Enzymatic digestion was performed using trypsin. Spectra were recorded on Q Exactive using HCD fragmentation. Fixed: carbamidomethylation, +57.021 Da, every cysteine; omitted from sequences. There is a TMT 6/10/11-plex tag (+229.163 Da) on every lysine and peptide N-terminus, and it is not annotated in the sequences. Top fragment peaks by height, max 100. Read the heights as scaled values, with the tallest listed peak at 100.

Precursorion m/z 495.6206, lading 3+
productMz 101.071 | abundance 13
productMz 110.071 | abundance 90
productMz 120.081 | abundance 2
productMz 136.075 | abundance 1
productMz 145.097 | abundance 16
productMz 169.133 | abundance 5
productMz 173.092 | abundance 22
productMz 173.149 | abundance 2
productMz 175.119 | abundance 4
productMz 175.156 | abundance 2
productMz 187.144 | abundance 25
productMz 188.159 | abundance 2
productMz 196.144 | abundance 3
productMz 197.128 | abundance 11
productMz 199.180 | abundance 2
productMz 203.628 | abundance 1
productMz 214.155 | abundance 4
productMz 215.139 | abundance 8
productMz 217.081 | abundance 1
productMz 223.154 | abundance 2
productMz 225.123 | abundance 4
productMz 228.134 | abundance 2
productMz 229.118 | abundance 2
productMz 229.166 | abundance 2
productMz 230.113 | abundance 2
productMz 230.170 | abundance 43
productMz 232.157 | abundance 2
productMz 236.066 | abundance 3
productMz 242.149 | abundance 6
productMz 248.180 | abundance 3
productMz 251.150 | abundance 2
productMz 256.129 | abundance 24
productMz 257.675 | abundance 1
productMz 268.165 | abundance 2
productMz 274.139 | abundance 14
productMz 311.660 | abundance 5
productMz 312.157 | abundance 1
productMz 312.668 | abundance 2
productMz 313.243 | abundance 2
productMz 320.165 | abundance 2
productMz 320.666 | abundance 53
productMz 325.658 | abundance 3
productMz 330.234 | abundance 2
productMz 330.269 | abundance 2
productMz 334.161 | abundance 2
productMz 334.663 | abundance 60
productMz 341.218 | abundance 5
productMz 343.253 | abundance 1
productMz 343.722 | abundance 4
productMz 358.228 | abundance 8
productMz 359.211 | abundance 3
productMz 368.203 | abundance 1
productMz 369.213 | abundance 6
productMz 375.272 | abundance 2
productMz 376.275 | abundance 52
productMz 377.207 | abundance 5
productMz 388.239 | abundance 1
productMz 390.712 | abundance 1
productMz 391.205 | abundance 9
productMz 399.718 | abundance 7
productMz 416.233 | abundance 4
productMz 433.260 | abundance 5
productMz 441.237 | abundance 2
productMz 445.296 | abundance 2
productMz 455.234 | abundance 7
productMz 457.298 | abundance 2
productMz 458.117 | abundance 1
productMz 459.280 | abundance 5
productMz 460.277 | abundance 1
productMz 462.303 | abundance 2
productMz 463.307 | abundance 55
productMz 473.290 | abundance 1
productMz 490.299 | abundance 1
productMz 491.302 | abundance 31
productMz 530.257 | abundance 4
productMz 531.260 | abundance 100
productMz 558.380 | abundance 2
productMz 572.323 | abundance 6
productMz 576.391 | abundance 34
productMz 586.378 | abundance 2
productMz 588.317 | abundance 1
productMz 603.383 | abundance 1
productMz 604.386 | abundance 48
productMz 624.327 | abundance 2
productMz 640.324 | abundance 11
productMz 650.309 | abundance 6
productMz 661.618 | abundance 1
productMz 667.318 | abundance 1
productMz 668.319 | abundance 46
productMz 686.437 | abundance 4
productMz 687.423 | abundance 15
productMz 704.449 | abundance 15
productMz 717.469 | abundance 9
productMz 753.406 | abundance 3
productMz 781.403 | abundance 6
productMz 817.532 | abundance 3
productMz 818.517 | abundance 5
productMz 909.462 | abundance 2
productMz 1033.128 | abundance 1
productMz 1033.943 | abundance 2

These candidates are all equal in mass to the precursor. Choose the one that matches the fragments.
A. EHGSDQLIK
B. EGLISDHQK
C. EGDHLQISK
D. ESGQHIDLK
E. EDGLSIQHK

The answer is EGDHLQISK, option C. Compare the matched b and y ions: 4 for A, 3 for B, 15 for C, 5 for D and 3 for E.

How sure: confident
Peak identities: {"101.07": "imm Q", "110.07": "imm H", "214.16": "int(LQ-CO)", "223.15": "y2-H2O²⁺", "230.17": "tag ion", "232.16": "y2²⁺", "242.15": "int(LQ)", "251.15": "int(HL)", "325.66": "b4-H2O²⁺", "334.66": "b4²⁺", "343.72": "y4-H2O²⁺", "359.21": "b1", "376.28": "y1", "388.24": "a2", "391.21": "b5²⁺", "416.23": "b2", "445.30": "y2-H2O", "455.23": "b6²⁺", "463.31": "y2", "531.26": "b3", "558.38": "y3-H2O", "576.39": "y3", "640.32": "a4", "650.31": "b4-H2O", "668.32": "b4", "686.44": "y4-H2O", "687.42": "y4-NH3", "704.45": "y4", "753.41": "a5", "781.40": "b5", "817.53": "y5", "909.46": "b6"}